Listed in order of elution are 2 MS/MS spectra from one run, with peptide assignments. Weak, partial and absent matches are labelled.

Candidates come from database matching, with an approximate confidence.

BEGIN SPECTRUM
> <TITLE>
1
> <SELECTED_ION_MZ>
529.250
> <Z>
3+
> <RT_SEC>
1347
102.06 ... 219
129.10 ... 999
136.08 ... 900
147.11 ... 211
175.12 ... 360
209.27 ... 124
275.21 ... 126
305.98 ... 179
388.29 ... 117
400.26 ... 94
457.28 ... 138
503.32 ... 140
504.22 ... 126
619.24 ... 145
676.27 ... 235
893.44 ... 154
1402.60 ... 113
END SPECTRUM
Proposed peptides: no peptide assigned

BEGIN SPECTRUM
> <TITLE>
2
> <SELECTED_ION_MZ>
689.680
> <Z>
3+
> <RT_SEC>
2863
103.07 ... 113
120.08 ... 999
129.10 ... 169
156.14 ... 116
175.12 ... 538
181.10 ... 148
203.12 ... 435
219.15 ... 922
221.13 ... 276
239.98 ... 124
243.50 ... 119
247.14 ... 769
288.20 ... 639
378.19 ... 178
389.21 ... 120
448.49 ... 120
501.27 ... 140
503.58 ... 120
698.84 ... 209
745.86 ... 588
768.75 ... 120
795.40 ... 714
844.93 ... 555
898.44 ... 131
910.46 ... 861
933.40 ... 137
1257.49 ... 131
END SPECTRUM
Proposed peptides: no reliable match

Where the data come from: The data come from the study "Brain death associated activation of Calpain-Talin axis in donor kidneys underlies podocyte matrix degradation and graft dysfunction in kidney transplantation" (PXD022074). organism=Homo sapiens. Cleavage enzyme: trypsin. MS used: Q Exactive HF.